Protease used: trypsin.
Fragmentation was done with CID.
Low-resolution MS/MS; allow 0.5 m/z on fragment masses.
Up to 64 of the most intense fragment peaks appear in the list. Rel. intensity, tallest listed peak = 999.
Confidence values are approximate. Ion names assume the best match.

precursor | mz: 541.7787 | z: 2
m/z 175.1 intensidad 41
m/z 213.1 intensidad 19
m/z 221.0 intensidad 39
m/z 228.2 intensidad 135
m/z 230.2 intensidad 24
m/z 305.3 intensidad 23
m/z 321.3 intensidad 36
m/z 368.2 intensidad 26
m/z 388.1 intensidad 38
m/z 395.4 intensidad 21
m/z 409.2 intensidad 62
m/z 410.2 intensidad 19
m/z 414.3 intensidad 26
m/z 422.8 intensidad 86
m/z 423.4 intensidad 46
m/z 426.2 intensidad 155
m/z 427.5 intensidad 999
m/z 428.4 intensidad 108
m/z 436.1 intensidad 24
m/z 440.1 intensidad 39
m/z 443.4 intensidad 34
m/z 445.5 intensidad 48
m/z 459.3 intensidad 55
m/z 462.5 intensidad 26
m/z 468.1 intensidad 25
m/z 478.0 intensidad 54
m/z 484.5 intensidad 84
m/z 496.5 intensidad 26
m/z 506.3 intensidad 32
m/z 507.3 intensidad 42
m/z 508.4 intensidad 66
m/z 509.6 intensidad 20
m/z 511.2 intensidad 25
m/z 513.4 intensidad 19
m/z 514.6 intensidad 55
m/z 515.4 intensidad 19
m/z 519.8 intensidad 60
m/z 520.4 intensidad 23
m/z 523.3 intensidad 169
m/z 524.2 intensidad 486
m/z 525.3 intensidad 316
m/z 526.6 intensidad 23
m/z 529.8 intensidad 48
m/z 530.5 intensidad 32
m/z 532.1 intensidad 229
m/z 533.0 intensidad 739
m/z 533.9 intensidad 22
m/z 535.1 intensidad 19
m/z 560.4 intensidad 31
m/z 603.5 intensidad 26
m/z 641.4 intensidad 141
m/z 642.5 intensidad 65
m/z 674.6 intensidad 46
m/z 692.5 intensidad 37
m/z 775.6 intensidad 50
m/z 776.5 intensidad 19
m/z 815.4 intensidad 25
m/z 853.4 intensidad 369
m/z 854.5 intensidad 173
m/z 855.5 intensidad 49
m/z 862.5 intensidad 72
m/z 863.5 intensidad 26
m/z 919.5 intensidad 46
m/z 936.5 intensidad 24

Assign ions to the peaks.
{"230.2": "y5++", "409.2": "b4", "410.2": "b4 isotope", "422.8": "y9-H2O++", "459.3": "y5", "506.3": "b5-NH3", "523.3": "b5", "533.0": "prec-H2O++", "560.4": "y6", "862.5": "y9", "863.5": "y9 isotope", "936.5": "b10"}

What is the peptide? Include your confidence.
{"YGSTNTAAGLK": "99%"}

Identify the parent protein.
Collagen alpha-3(VI) chain (A0A8W8KTL2), residues 6965 to 6975; the same sequence is also encoded elsewhere (other genes: 8).

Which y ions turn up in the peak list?
y5, y6 and y9.